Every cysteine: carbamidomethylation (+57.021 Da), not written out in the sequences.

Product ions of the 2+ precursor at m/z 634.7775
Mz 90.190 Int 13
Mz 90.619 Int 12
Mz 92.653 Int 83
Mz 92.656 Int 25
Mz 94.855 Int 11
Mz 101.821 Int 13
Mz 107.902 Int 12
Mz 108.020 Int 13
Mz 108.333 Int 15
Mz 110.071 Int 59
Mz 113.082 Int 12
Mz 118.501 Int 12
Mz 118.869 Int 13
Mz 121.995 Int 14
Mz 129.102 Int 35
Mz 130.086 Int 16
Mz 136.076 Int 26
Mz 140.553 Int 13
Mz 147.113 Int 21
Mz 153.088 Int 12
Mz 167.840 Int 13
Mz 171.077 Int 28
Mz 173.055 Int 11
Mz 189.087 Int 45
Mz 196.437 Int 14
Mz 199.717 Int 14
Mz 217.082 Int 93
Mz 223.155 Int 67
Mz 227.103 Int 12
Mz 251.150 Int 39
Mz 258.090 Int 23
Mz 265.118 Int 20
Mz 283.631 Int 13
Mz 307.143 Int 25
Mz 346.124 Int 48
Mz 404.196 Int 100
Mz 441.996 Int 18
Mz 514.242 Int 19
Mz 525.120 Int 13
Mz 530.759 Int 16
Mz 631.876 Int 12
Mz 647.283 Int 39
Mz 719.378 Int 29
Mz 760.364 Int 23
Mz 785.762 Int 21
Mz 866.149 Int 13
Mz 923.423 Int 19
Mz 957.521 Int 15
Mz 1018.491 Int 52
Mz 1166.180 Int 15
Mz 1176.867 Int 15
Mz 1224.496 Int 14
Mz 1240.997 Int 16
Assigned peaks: 147.113 y1 +K | 307.143 y2 +C | 404.196 y3 +P | 647.283 y5 +DQ | 760.364 y6 +L | 923.423 y7 +Y | 217.082 b2 +TD | 346.124 b3 +E | 129.102 y1-H2O | 130.086 y1-NH3 | 514.242 y4-H2O | 189.087 a2 | 136.076 Y immonium
Suggested sequence: TDEYLDQPCK (very strong)
Modifications: only the fixed ones | Precursor error: +1.1 ppm | Explained intensity: 38% | Bond coverage: 7 of 9 | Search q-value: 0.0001 | Protein match: Rab GDP dissociation inhibitor (GDI2, A0A671WL85) | Protein positions: 191-200 | Organism: Sparus aurata | Observed mass: 1267.540 Da | Residues the ladder does not order: T1-D2, D6-Q7

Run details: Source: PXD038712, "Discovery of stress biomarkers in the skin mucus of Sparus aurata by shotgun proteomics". In terms of species, the sample is from Sparus aurata. Conditions of this sample: material: skin mucus; treatment: hypoxia. Digestion: trypsin. The mass spectrometer was Q Exactive.